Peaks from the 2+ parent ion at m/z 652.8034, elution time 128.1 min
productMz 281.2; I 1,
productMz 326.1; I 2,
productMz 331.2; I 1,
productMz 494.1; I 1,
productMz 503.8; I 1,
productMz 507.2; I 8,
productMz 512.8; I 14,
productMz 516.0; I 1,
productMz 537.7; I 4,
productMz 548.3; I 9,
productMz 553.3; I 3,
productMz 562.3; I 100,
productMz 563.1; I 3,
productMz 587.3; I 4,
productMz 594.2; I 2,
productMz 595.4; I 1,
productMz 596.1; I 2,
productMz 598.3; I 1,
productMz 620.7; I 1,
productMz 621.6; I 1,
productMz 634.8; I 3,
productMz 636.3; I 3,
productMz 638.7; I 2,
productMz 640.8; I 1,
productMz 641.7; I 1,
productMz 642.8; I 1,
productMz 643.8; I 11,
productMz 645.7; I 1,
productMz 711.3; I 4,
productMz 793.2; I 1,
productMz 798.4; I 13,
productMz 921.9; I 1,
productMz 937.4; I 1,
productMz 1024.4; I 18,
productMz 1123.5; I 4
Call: [TMT6plex]-TYGC[Carbamidomethyl]SPEVY
Match confidence: confident, 99%
Mods: a TMT 6/10/11-plex tag on the N-terminus and carbamidomethylation on C4
Molecular formula: C55[13C]4H86N11[15N]O19S
Calculated mass: 1303.5957 Da
Precursor error: -2.7 ppm
Intensity explained: 27%
Organism: Rattus norvegicus
Fragment matches: 281.2 y2; 331.2 b1; 507.2 y4; 643.8 p-H2O++; 711.3 b4; 798.4 b5; 1024.4 b7; 1123.5 b8

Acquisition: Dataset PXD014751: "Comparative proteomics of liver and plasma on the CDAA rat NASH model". The sample was obtained from Rattus norvegicus. Recorded for this sample: strain: Han Wistar (RjHan:WI); time: 12 weeks on diet; diet: CDAA and CSAA animals mixed in one TMT plex. Digestion enzyme: trypsin. Instrument = Orbitrap Fusion Lumos; fragmentation = CID. The fragment scans are low resolution (about ±0.5 m/z).